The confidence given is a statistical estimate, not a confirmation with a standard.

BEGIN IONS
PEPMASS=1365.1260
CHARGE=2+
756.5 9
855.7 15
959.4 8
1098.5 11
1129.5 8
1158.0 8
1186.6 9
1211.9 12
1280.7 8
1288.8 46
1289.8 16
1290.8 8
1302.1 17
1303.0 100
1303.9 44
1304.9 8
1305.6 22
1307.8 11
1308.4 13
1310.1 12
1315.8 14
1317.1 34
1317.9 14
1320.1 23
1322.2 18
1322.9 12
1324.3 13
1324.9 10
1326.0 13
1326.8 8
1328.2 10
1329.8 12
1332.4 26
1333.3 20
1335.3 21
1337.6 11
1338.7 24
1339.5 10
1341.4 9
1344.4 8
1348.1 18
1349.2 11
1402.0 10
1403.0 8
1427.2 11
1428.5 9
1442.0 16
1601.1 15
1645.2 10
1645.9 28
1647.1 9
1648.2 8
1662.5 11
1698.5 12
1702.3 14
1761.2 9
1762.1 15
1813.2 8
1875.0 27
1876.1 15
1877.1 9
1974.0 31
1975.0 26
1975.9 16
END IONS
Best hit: DDIELVAVNDPFISTDYM(ox)AYM(ox)FK
Certainty: very likely
Modifications: oxidation on M18 and oxidation on M21 | Calculated monoisotopic mass: 2728.2288 Da | Bonds covered: 5 of 22 | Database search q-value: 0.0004 | Stretches of unproven order: D2-A7, N9-D10, P11-I13, S14-K23
What each peak is: 1288.8 y10; 1645.9 y13; 1875.0 y15; 1974.0 y16; 1307.8 y22^2; 756.5 b7; 855.7 b8; 1442.0 b13; 1289.8 y10 13C; 1647.1 y13 13C; 1876.1 y15 13C; 1975.0 y16 13C

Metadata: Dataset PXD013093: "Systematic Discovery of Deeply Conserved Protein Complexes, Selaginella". The biological source of the sample is Selaginella moellendorffii. The sample: run type: fraction series; material: green tissue; extract: native protein extract, size exclusion chromatography; fraction: SEC fraction 05. The proteins had been digested by trypsin. Instrument = Orbitrap Fusion Lumos. MS2 resolution: low (0.5 m/z tolerance).